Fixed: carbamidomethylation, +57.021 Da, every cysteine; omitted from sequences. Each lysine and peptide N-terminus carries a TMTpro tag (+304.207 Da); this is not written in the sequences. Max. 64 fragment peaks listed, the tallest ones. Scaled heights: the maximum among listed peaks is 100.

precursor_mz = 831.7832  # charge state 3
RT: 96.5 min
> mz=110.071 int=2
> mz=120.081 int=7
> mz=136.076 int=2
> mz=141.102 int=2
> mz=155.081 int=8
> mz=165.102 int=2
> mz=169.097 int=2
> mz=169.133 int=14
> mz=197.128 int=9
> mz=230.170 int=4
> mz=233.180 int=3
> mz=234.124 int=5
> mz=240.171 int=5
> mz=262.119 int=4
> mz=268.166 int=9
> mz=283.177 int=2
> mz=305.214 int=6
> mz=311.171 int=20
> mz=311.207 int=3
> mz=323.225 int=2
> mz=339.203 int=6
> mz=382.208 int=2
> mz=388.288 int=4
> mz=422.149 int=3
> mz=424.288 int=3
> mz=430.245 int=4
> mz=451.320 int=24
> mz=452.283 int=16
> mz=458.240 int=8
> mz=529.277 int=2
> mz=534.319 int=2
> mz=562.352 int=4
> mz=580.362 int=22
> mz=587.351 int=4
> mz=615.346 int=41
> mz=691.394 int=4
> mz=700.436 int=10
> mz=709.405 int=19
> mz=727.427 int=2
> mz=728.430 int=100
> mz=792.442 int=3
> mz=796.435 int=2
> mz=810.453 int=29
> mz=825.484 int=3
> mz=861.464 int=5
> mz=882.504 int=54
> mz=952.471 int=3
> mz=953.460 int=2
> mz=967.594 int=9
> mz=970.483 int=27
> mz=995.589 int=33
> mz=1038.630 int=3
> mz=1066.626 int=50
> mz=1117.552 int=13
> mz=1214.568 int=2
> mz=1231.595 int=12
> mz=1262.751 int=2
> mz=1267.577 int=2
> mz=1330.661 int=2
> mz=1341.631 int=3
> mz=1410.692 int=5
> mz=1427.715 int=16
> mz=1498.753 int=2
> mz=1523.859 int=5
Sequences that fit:
  FYLPGLAPVNFCTEEK, secure, 99%
Modified residues: only the fixed ones
Elemental formula: C104[13C]14H179N21[15N]4O31S
Theoretical neutral mass: 2492.3271 Da
Precursor mass error: +0.3 ppm
Cleavages seen: 15 of 15
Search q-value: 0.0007
Species: Rattus norvegicus
Order not shown by the fragments: none
Assignments:
  451.320 y1
  580.362 y2
  709.405 y3
  810.453 y4
  970.483 y5
  1117.552 y6
  1231.595 y7
  1330.661 y8
  1427.715 y9
  1498.753 y10
  452.283 b1
  615.346 b2
  728.430 b3
  825.484 b4
  882.504 b5
  995.589 b6
  1066.626 b7
  1262.751 b9
  1523.859 b11
  562.352 y2-H2O
  691.394 y3-H2O
  792.442 y4-H2O
  952.471 y5-H2O
  953.460 y5-NH3
  1214.568 y7-NH3
  1410.692 y9-NH3
  424.288 a1
  587.351 a2
  700.436 a3
  967.594 a6
  1038.630 a7
  141.102 AP-CO internal
  155.081 PG internal
  169.097 AP internal
  169.133 PV-CO internal
  197.128 PV internal
  234.124 NF-CO internal
  262.119 NF internal
  268.166 LPG internal
  311.171 PVN internal
  339.203 PGLA internal
  382.208 APVN internal
  422.149 NFC internal
  458.240 PVNF internal
  120.081 immonium F
  136.076 immonium Y
  305.214 whole tag

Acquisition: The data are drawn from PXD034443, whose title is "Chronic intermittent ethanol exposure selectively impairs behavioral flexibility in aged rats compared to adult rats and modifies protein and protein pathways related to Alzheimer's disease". Sample origin: Rattus norvegicus. The sample: material: hippocampus; time: aged (70 weeks old at start); tmt mix: ethanol gavage and water gavage rats; fraction: 19. The enzyme used for digestion was trypsin. Spectra were acquired on Q Exactive HF.